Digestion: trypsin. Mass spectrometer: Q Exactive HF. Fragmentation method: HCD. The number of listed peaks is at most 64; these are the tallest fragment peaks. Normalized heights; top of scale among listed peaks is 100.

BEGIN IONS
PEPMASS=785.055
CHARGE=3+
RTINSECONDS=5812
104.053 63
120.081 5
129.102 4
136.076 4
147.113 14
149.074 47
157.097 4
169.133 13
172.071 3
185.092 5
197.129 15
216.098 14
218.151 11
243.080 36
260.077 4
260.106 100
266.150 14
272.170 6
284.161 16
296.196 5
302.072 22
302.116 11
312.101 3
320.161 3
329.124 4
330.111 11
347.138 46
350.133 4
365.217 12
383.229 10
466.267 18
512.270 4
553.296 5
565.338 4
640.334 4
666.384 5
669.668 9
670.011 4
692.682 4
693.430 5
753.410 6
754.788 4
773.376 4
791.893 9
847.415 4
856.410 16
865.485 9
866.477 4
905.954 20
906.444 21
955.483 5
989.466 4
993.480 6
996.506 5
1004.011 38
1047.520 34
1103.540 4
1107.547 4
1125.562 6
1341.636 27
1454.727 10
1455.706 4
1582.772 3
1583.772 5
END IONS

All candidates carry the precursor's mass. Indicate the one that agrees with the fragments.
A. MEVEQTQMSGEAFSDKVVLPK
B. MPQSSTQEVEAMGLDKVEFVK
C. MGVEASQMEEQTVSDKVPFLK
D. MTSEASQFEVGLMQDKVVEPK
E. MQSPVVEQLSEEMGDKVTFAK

MQSPVVEQLSEEMGDKVTFAK, option E.

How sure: 0.99
Peak identities:
| m/z | ion |
|---|---|
| 104.053 | Imm-M |
| 120.081 | Imm-F |
| 129.102 | y1-H2O |
| 147.113 | y1 |
| 157.097 | internal SP-CO |
| 169.133 | internal PV-CO |
| 185.092 | internal SP |
| 197.129 | internal PV |
| 216.098 | internal QS |
| 218.151 | y2 |
| 243.080 | b2-NH3 |
| 260.106 | b2 |
| 266.150 | internal SPV-H2O |
| 284.161 | internal SPV |
| 296.196 | internal PVV |
| 320.161 | internal TFA |
| 329.124 | b3-H2O |
| 330.111 | b3-NH3 |
| 347.138 | b3 |
| 365.217 | y3 |
| 383.229 | internal SPVV |
| 466.267 | y4 |
| 553.296 | internal PVVEQ |
| 565.338 | y5 |
| 666.384 | internal PVVEQL |
| 693.430 | y6 |
| 791.893 | y14^2 |
| 847.415 | y15-H2O^2 |
| 856.410 | y15^2 |
| 865.485 | y8 |
| 905.954 | y16^2 |
| 955.483 | y17^2 |
| 996.506 | y9 |
| 1004.011 | y18^2 |
| 1047.520 | y19^2 |
| 1107.547 | y10-H2O |
| 1125.562 | y10 |
| 1341.636 | y12 |
| 1454.727 | y13 |
| 1582.772 | y14 |
| 1583.772 | y14 M+1 |